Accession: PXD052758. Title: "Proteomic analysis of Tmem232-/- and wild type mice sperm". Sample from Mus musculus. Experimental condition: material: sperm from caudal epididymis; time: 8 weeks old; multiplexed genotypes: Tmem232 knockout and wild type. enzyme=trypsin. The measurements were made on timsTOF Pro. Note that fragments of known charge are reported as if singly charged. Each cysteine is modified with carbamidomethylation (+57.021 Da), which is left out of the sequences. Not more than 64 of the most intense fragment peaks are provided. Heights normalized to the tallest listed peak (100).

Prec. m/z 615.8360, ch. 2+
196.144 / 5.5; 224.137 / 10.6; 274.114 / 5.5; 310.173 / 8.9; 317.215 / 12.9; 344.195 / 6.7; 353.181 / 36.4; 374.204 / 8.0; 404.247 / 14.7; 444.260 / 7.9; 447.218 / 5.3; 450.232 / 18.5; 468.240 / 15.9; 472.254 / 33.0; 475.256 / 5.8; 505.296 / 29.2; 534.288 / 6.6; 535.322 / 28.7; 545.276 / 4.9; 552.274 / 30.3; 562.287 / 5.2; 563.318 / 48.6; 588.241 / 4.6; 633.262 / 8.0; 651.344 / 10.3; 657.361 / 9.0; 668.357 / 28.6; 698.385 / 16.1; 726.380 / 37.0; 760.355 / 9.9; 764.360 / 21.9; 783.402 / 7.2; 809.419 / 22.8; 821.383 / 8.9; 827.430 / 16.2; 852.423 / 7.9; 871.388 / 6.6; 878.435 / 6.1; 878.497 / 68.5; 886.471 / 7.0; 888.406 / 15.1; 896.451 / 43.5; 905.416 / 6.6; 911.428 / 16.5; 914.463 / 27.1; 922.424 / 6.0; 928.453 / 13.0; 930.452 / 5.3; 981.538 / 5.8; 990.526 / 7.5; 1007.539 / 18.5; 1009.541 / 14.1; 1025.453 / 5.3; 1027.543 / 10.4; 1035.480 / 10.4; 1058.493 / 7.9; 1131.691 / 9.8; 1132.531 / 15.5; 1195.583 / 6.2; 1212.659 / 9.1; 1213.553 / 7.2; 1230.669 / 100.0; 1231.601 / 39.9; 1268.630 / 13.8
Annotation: 317.215 y(3), 404.247 y(4), 505.296 y(5), 668.357 y(6), 878.497 y(8), 353.181 b(3), 450.232 b(4), 563.318 b(5), 726.380 b(6), 827.430 b(7), 914.463 b(8), 1027.543 b(9), 224.137 b(2)-H2O, 809.419 b(7)-H2O, 896.451 b(8)-H2O, 1009.541 b(9)-H2O, 535.322 a(5), 698.385 a(6), 1230.669 parent, 374.204 int. PIY, 475.256 int. PIYT, 562.287 int. PIYTS
Proposed peptides:
* QLE(-h2o)PIYTSLGK - 30%
Observed mass: 1229.657 Da